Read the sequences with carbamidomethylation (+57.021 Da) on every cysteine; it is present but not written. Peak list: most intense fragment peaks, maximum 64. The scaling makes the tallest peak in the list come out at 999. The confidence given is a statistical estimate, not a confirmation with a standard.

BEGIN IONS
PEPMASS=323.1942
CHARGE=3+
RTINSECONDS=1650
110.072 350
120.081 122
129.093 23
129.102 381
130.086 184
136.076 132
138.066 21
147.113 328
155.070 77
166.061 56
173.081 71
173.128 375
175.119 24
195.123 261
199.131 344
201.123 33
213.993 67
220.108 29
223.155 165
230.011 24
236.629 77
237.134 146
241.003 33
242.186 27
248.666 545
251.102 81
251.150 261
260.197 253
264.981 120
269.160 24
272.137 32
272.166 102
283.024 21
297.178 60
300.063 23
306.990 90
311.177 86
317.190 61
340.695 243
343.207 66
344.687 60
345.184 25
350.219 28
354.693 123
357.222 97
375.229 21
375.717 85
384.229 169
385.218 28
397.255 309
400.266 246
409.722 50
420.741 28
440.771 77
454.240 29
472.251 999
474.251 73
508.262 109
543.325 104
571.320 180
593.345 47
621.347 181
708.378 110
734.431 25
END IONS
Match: SIRDVHIK
Chance of being right: 99%
Competing matches: none
PTMs: none
Mass error: -0.3 ppm
Intensity explained: 70%
From protein: 5'-nucleotidase domain-containing protein 3 (NT5DC3, Q86UY8)
Protein positions: 253-260
Taxon: Homo sapiens
Observed mass: 966.561 Da
Stretches of unproven order: none
Marked peaks: 147.113 = y1, 260.197 = y2, 397.255 = y3, 199.131 = y3++, 248.666 = y4++, 384.229 = y6++, 440.771 = y7++, 201.123 = b2, 357.222 = b3, 472.251 = b4, 236.629 = b4++, 571.320 = b5, 708.378 = b6, 354.693 = b6++, 129.102 = y1-H2O, 130.086 = y1-NH3, 242.186 = y2-H2O, 593.345 = y5-H2O, 375.717 = y6-NH3++, 454.240 = b4-H2O, 173.128 = a2, 543.325 = a5, 317.190 = p-H2O+++, 223.155 = int(HI-CO), 237.134 = int(VH), 251.150 = int(HI), 272.137 = int(RD), 350.219 = int(VHI), 385.218 = int(IRD), 508.262 = int(RDVH), 110.072 = imm. H

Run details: Taxon: Homo sapiens. Fragmentation method: HCD.